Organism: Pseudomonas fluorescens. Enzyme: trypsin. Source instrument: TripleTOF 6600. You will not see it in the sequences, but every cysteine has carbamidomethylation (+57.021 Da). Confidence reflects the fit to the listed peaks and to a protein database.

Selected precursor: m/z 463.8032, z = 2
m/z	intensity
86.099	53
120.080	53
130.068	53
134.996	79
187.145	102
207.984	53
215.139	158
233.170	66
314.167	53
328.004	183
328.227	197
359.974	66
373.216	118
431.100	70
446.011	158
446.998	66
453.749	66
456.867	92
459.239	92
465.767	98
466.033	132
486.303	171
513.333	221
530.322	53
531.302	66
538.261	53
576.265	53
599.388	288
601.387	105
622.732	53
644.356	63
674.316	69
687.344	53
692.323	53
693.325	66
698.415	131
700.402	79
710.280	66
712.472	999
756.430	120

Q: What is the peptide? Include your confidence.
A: TLILLPTR
Est. probability: 0.98
Close rivals: -

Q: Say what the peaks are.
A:
y6	712.472
y5	599.388
b3	328.227
y4	486.303
b2	215.139
y3	373.216
a2	187.145

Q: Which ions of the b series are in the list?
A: b2 and b3.